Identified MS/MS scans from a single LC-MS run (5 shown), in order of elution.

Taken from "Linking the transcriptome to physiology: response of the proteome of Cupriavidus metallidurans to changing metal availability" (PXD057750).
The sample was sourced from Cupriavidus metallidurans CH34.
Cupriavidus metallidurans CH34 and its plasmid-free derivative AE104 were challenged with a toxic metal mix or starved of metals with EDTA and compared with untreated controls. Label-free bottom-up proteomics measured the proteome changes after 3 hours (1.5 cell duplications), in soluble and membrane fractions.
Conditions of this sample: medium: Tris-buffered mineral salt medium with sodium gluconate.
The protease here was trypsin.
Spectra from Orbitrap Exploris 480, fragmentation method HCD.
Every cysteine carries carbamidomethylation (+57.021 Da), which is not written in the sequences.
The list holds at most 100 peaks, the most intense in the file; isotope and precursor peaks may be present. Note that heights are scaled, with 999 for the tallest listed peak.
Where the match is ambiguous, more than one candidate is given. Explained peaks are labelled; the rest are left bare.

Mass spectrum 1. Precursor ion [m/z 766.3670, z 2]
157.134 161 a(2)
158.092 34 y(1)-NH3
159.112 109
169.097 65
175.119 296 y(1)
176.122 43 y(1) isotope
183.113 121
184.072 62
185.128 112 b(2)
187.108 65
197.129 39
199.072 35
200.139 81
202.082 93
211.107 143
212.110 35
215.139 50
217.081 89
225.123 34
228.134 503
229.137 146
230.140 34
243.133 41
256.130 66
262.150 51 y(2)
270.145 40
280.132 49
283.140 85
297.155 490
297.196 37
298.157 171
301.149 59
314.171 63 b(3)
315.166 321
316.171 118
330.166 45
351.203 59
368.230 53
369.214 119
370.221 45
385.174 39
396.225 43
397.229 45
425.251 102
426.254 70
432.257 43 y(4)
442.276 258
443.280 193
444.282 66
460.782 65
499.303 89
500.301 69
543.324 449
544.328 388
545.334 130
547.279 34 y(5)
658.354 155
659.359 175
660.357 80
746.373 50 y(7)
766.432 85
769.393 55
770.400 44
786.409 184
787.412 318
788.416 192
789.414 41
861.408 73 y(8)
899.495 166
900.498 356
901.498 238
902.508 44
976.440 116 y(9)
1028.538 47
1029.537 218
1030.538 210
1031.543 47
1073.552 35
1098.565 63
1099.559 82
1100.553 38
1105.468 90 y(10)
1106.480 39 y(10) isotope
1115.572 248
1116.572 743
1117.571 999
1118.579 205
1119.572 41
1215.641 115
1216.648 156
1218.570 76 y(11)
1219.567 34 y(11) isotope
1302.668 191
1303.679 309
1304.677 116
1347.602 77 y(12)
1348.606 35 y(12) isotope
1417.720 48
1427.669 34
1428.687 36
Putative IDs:
1) AIELEDDAQDAVSR, very likely
Precursor error: +2.1 ppm | Intensity explained: 11% | Organism: Cupriavidus metallidurans | Precursor neutral mass: 1530.719 Da

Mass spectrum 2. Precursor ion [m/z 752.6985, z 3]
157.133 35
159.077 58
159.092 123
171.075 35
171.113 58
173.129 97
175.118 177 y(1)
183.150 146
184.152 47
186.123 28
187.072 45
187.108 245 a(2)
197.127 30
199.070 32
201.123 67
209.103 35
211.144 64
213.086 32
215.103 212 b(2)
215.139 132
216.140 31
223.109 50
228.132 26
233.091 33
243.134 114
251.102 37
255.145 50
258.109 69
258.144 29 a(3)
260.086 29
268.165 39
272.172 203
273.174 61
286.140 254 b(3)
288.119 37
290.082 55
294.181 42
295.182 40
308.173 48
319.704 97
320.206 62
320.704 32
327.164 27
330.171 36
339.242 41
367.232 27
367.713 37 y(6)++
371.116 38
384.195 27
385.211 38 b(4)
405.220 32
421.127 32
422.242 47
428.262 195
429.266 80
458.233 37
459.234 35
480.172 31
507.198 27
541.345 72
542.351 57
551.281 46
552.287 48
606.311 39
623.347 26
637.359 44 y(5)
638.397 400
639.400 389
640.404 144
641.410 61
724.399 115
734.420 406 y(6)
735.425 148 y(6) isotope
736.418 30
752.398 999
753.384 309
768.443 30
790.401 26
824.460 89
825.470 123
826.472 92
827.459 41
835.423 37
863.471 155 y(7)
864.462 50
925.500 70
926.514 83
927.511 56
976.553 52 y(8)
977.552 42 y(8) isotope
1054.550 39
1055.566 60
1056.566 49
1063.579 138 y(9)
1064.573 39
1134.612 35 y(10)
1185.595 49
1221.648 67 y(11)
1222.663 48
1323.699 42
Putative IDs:
1) DVAVSSGSACTSASLEPSYVLR, near certain
Precursor error: -0.1 ppm | Intensity explained: 24% | Organism: Cupriavidus metallidurans | Precursor neutral mass: 2255.074 Da

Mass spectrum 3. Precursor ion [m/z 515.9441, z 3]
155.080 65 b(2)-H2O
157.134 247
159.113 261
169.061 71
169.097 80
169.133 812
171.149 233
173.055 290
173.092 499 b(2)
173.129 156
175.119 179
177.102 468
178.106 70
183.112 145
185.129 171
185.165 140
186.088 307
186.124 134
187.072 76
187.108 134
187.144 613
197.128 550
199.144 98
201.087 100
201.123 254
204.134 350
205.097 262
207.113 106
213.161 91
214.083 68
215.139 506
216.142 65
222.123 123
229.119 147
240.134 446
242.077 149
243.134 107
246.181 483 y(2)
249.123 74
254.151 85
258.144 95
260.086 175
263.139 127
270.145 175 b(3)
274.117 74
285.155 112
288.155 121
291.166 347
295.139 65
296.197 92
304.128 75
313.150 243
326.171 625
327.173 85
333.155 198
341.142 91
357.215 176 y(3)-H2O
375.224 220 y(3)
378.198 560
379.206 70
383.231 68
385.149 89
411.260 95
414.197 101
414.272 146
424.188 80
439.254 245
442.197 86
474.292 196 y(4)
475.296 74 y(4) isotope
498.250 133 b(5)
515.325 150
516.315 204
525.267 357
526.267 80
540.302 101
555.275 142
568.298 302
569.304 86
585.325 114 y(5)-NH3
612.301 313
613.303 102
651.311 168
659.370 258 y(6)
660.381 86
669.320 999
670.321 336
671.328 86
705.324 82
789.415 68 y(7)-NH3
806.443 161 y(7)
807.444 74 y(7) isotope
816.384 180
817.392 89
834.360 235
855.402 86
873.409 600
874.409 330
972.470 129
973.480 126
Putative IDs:
1) ATPVELEFGQVEKV, very likely
Precursor error: +1.2 ppm | Intensity explained: 13% | Organism: Cupriavidus metallidurans | Precursor neutral mass: 1544.810 Da

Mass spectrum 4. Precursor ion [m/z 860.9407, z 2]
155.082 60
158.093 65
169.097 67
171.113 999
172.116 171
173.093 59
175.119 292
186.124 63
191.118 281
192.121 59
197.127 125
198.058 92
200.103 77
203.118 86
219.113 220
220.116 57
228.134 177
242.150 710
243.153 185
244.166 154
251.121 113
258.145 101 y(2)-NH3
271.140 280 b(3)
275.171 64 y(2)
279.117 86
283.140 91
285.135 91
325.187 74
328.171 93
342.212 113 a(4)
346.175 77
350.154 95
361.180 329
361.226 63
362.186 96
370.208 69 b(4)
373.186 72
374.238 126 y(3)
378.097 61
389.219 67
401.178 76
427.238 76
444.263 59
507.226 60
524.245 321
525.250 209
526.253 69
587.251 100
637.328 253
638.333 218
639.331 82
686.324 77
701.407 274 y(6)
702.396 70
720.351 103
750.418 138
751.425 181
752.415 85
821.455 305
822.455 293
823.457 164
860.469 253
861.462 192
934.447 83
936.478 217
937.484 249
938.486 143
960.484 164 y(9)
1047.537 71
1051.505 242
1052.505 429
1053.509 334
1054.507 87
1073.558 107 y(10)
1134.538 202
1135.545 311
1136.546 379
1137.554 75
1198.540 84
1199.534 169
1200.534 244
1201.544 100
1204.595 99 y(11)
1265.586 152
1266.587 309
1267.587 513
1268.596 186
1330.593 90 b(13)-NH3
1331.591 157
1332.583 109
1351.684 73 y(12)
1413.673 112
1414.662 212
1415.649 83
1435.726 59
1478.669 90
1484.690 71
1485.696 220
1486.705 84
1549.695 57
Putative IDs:
1) VGNVFMIGSDPMVVQK, very likely
Precursor error: -1.1 ppm | Intensity explained: 10% | Organism: Cupriavidus metallidurans | Precursor neutral mass: 1719.867 Da

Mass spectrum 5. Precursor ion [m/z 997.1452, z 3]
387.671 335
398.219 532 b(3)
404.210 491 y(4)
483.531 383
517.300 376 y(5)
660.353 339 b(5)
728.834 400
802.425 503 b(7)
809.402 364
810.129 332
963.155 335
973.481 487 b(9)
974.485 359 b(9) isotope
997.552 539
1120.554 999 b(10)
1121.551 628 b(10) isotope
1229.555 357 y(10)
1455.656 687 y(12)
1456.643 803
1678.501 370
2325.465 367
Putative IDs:
1) LFHVYAAGNFIEATPENCYFQIGEAK, very likely
Precursor error: +0.7 ppm | Intensity explained: 58% | Organism: Cupriavidus metallidurans | Precursor neutral mass: 2988.414 Da